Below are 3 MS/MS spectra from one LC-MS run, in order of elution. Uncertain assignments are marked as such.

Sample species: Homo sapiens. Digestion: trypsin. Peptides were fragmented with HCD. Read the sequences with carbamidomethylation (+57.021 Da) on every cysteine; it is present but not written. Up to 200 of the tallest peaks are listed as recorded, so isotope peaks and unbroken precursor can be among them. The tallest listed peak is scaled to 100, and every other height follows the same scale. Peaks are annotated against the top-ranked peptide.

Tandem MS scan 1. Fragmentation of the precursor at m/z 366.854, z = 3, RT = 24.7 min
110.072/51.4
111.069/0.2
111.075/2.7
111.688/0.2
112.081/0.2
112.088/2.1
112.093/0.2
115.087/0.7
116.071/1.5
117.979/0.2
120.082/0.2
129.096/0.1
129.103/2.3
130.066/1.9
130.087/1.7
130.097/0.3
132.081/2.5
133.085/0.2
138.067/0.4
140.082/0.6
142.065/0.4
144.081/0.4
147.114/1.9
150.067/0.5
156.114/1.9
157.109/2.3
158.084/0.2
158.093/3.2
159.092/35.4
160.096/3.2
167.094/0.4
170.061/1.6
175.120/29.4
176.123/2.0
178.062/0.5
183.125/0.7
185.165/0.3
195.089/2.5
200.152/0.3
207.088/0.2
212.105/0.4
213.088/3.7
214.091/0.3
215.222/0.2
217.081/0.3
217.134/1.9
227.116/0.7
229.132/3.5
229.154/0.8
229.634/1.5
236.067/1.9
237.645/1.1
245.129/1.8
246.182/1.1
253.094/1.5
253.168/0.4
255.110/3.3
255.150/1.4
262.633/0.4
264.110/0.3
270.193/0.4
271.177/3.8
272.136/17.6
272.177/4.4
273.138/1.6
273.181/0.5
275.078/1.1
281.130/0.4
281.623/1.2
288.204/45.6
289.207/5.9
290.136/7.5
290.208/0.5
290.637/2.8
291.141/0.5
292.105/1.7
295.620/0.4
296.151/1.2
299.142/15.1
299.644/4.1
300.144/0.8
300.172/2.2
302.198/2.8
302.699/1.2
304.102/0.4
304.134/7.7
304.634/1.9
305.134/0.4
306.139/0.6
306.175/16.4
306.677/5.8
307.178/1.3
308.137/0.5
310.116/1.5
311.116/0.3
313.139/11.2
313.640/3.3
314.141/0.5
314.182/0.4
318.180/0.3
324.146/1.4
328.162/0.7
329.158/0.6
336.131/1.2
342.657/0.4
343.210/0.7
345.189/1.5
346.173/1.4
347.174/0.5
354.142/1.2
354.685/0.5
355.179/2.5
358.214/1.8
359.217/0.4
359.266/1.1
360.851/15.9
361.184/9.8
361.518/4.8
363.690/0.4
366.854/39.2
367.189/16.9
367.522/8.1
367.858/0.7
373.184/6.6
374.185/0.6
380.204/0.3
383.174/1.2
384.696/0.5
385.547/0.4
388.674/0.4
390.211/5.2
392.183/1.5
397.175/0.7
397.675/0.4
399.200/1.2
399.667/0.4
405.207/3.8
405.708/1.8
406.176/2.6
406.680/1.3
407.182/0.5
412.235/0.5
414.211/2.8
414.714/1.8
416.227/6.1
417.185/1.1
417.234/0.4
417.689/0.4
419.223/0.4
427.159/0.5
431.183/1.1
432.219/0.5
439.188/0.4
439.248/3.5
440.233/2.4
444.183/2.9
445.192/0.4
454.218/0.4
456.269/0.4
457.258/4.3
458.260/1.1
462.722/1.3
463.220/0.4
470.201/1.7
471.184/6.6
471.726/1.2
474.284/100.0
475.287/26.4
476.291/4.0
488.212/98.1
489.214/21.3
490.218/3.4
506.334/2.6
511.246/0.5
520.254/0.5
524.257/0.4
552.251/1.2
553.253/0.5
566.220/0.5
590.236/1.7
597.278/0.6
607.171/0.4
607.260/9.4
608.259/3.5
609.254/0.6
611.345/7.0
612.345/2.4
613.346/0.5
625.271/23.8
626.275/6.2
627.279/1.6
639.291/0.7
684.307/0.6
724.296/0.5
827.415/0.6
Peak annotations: 175.120 [y1] | 288.204 [y2] | 474.284 [y3] | 237.645 [y3 2+] | 611.345 [y4] | 306.175 [y4 2+] | 363.690 [y5 2+] | 827.415 [y6] | 414.211 [y6 2+] | 471.726 [y7 2+] | 272.136 [b2] | 373.184 [b3] | 488.212 [b4] | 625.271 [b5] | 313.139 [b5 2+] | 406.176 [b6 2+] | 462.722 [b7 2+] | 157.109 [y1-H2O] | 158.093 [y1-NH3] | 270.193 [y2-H2O] | 271.177 [y2-NH3] | 457.258 [y3-NH3] | 229.132 [y3-NH3 2+] | 354.685 [y5-H2O 2+] | 405.207 [y6-H2O 2+] | 255.110 [b2-NH3] | 470.201 [b4-H2O] | 471.184 [b4-NH3] | 607.260 [b5-H2O] | 304.134 [b5-H2O 2+] | 397.175 [b6-H2O 2+] | 345.189 [a3] | 597.278 [a5] | 360.851 [parent-H2O 3+] | 366.854 [parent 3+] | 217.081 [DT internal] | 253.094 [DH internal] | 272.177 [WL-CO internal] | 296.151 [HW-CO internal] | 300.172 [WL internal] | 324.146 [HW internal] | 336.131 [TDH-H2O internal] | 354.142 [TDH internal] | 110.072 [H immonium] | 112.088 [R-NH3 immonium] | 159.092 [W immonium] | 111.075 [H immonium isotope] | 160.096 [W immonium isotope] | 176.123 [y1 isotope] | 229.634 [y3-NH3 2+ isotope] | 273.138 [b2 isotope] | 273.181 [WL-CO internal isotope] | 289.207 [y2 isotope] | 290.208 [y2 2nd isotope] | 304.634 [b5-H2O 2+ isotope] | 305.134 [b5-H2O 2+ 2nd isotope] | 306.677 [y4 2+ isotope] | 307.178 [y4 2+ 2nd isotope] | 313.640 [b5 2+ isotope] | 314.141 [b5 2+ 2nd isotope] | 361.184 [parent-H2O 3+ isotope] | 361.518 [parent-H2O 3+ 2nd isotope] | 367.189 [parent 3+ isotope] | 367.522 [parent 3+ 2nd isotope] | 367.858 [parent 3+ 3rd isotope] | 374.185 [b3 isotope] | 397.675 [b6-H2O 2+ isotope] | 405.708 [y6-H2O 2+ isotope] | 406.680 [b6 2+ isotope] | 407.182 [b6 2+ 2nd isotope] | 414.714 [y6 2+ isotope] | 458.260 [y3-NH3 isotope] | 463.220 [b7 2+ isotope] | 475.287 [y3 isotope] | 476.291 [y3 2nd isotope] | 489.214 [b4 isotope] | 490.218 [b4 2nd isotope] | 608.259 [b5-H2O isotope] | 612.345 [y4 isotope] | 613.346 [y4 2nd isotope] | 626.275 [b5 isotope] | 627.279 [b5 2nd isotope]
Ranking:
#1 RDTDHWLR, probability 99%

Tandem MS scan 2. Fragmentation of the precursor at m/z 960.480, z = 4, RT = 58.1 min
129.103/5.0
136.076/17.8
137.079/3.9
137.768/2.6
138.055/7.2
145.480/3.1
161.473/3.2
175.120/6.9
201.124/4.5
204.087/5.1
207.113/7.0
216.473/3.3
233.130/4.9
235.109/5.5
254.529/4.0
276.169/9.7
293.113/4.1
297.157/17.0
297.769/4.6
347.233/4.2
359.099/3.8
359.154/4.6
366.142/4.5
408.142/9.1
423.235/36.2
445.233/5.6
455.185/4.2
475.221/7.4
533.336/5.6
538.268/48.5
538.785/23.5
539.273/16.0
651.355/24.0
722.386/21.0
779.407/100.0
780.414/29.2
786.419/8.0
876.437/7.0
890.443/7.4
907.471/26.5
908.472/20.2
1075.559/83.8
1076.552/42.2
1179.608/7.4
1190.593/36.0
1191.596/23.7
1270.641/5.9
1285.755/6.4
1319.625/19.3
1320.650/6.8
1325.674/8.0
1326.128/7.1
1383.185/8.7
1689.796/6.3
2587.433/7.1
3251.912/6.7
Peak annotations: 175.120 [y1] | 276.169 [y2] | 423.235 [y3] | 538.268 [y4] | 651.355 [y5] | 722.386 [y6] | 779.407 [y7] | 907.471 [y8] | 1075.559 [y10] | 1190.593 [y11] | 1319.625 [y12] | 786.419 [b20 3+] | 890.443 [y8-NH3] | 445.233 [y8-H2O 2+] | 207.113 [AY-CO internal] | 235.109 [AY internal] | 293.113 [YE internal] | 297.157 [PAQ internal] | 408.142 [YED internal] | 475.221 [PYVD internal] | 136.076 [Y immonium] | 137.079 [Y immonium isotope] | 539.273 [y4 isotope] | 780.414 [y7 isotope] | 908.472 [y8 isotope] | 1191.596 [y11 isotope]
Ranking:
#1 ATDVDREDKLWLKPYVDLQAYEDPAQGALDFTR, probability 90%

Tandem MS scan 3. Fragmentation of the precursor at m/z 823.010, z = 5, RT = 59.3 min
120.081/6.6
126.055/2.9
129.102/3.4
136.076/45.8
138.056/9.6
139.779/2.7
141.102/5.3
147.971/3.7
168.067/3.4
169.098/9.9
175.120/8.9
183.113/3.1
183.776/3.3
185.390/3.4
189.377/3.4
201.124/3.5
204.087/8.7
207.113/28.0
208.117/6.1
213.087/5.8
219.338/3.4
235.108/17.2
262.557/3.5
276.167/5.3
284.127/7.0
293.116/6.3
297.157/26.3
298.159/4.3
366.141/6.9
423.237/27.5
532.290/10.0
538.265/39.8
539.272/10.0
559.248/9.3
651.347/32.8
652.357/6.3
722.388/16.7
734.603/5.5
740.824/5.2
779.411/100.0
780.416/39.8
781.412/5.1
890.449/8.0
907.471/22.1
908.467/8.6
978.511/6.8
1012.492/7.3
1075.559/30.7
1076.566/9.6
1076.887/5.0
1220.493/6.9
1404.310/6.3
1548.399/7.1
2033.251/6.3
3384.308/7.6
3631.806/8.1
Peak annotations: 175.120 [y1] | 276.167 [y2] | 423.237 [y3] | 538.265 [y4] | 651.347 [y5] | 722.388 [y6] | 779.411 [y7] | 907.471 [y8] | 978.511 [y9] | 1075.559 [y10] | 559.248 [b5] | 1012.492 [b25 3+] | 890.449 [y8-NH3] | 141.102 [PA-CO internal] | 169.098 [PA internal] | 207.113 [AY-CO internal] | 213.087 [DP internal] | 235.108 [AY internal] | 284.127 [DPA internal] | 293.116 [YE internal] | 297.157 [PAQ internal] | 120.081 [F immonium] | 136.076 [Y immonium] | 208.117 [AY-CO internal isotope] | 298.159 [PAQ internal isotope] | 539.272 [y4 isotope] | 780.416 [y7 isotope] | 908.467 [y8 isotope] | 1076.566 [y10 isotope]
Ranking:
#1 DRATDVDREDKLWLKPYVDLQAYEDPAQGALDFTR via the M+1 peak, probability 55%
#2 DRATDVDREDKLWLKPYVDLQ(+0.98)AYEDPAQGALDFTR, probability 30%